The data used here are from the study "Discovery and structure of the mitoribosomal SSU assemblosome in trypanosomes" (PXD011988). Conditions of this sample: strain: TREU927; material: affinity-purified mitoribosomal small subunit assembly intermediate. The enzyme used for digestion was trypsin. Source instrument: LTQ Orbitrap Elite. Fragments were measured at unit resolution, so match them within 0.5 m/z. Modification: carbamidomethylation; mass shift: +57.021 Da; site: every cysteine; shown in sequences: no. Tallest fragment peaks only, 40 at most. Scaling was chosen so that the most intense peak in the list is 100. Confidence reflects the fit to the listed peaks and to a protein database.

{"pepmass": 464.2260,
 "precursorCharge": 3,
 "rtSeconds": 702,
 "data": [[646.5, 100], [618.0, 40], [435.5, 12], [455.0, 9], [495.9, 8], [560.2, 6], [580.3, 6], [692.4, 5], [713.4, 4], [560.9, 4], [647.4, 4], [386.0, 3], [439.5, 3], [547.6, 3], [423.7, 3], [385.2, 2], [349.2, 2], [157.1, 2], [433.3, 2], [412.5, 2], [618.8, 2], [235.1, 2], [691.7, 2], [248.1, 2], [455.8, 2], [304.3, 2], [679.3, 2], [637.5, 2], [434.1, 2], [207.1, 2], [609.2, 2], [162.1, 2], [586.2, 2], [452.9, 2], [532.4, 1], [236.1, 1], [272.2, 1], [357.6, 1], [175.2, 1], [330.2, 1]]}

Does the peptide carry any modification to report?
No, none to report.

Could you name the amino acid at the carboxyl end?
Arginine, written R.

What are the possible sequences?
1. VGDELCGKVEER: high, 99%

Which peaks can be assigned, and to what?
y(2) at 304.3, y(3) at 433.3, y(8)^2+ at 495.9, y(9)^2+ at 560.2, y(10)^2+ at 618.0, y(11)^2+ at 646.5, b(7)-H2O at 713.4

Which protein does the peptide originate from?
Uncharacterized protein (Tb08.30K1.710, Q57TT3), residues 273 to 284.

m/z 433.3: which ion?
Peak at m/z 433.3, assigned y(3): the last 3 residues (EER), charge 1+.

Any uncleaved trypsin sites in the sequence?
Yes, 1; the enzyme did not cut after K8.